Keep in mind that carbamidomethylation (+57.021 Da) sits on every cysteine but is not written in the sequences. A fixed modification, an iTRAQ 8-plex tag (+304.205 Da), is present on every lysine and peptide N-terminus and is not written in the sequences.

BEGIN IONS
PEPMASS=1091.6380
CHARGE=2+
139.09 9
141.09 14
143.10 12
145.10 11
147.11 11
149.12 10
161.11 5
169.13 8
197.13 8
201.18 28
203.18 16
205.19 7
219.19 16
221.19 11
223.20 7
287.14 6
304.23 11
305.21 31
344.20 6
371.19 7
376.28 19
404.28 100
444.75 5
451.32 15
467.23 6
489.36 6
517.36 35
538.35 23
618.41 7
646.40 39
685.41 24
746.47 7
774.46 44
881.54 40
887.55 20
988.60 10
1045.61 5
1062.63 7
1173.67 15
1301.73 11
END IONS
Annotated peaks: y1 +K 451.32 | y2 +S 538.35 | y3 +F 685.41 | y5 +PV 881.54 | b1 +V 404.28 | b2 +L 517.36 | b3 +E 646.40 | b4 +Q 774.46 | b5 +L 887.55 | b6 +T 988.60 | b7 +G 1045.61 | b8 +Q 1173.67 | b9 +Q 1301.73 | a1 376.28 | a2 489.36 | a3 618.41 | a4 746.47 | PV-CO internal 169.13 | PV internal 197.13 | TGQ internal 287.14 | PVF internal 344.20 | LEQ internal 371.19 | cleaved tag 305.21
Peptide call: VLEQLTGQQPVFSK
Confidence in the match: very high, 99%
PTMs: only the fixed ones
Elemental formula: C85[13C]14H164N24[15N]2O28
Precursor error: -0.2 ppm
Share of listed intensity explained: 72%
Bond coverage: 12 of 13
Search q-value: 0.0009
Protein match: 50S ribosomal protein L5, chloroplastic (PTTT1_LOCUS32533, A0A8J9SAR4)
Residues: 36-49
Order taken from the database: P10-V11

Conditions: Species: Phaeodactylum tricornutum. Sample conditions: material: cells. enzyme=trypsin. Instrument = LTQ Orbitrap Velos.